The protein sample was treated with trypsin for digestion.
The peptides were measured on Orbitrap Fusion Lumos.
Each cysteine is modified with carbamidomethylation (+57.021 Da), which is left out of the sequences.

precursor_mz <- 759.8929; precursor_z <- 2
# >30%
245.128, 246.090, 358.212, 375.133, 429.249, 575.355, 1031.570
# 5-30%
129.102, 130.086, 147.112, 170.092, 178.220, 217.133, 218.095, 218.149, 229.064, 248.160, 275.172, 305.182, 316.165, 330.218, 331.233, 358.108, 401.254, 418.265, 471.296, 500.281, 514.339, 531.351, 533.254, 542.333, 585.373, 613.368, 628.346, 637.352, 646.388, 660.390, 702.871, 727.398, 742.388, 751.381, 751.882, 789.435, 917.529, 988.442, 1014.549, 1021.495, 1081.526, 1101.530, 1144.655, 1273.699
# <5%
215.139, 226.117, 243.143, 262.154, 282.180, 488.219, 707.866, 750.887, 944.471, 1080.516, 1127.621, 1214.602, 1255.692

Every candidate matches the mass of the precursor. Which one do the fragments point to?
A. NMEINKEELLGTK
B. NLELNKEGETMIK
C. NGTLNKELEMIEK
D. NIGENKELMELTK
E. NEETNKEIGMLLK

Chosen: A (NMEINKEELLGTK).

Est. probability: 99%
Identified fragments:
y1-H2O: 129.102
y1-NH3: 130.086
y1: 147.112
a2: 218.095
b2-NH3: 229.064
NK internal: 243.143
b2: 246.090
y2: 248.160
y3: 305.182
b3-NH3: 358.108
b3: 375.133
y4: 418.265
b4: 488.219
y5: 531.351
y11-H2O++: 628.346
y11++: 637.352
y6: 660.390
y12++: 702.871
precursor-H2O++: 750.887
precursor-NH3++: 751.381
precursor-NH3++ isotope: 751.882
y7: 789.435
y8: 917.529
b8: 988.442
y9-NH3: 1014.549
y9: 1031.570
b9: 1101.530
y10-NH3: 1127.621
y10: 1144.655
b10: 1214.602
y11-H2O: 1255.692
y11: 1273.699